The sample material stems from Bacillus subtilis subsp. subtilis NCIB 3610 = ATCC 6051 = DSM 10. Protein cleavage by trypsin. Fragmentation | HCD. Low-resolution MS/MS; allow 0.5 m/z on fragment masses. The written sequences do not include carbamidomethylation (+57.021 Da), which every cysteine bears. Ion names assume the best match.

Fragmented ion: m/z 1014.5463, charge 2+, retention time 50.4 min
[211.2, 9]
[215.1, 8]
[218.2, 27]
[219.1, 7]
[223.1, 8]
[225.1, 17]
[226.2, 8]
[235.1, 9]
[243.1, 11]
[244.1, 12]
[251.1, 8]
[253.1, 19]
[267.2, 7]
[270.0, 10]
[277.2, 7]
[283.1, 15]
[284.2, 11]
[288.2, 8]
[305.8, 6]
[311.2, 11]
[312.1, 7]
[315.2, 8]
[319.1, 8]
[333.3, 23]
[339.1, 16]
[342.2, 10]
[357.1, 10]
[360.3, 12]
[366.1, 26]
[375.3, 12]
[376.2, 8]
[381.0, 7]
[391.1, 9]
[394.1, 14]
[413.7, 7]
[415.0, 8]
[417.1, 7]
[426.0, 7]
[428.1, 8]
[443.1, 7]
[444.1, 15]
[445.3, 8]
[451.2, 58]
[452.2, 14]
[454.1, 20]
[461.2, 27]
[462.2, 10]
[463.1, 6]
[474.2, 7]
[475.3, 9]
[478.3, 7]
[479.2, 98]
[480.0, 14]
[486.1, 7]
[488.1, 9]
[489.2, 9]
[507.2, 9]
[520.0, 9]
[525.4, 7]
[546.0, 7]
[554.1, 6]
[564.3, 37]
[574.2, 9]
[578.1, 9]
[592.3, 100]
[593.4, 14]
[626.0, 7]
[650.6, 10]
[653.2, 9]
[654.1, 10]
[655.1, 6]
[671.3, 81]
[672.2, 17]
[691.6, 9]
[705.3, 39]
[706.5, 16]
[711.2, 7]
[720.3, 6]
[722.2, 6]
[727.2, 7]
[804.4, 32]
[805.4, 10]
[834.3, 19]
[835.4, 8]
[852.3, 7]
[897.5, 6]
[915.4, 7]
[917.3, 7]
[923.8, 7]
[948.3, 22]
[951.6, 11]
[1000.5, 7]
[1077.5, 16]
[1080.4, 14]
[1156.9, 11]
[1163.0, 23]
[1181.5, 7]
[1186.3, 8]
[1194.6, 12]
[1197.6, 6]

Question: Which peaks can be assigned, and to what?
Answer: 671.3 -> y6, 834.3 -> y7, 948.3 -> y8, 1077.5 -> y9, 342.2 -> b3, 479.2 -> b4, 592.3 -> b5, 705.3 -> b6, 804.4 -> b7, 951.6 -> b8, 1194.6 -> b10, 443.1 -> y4-H2O, 444.1 -> y4-NH3, 451.2 -> a4, 564.3 -> a5, 461.2 -> b4-H2O or y4, 574.2 -> y5 or b5-H2O, 480.0 -> b4 iso1, 593.4 -> b5 iso1, 672.2 -> y6 iso1, 706.5 -> b6 iso1, 805.4 -> b7 iso1, 835.4 -> y7 iso1

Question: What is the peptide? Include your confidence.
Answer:
1. LIDHIIVFENYPLQDAK | 99%

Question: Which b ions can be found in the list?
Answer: b3, b4, b5, b6, b7, b8 and b10.

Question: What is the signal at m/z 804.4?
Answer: The ion b7 gives the peak at m/z 804.4; it corresponds to the first 7 residues (LIDHIIV), charge 1+.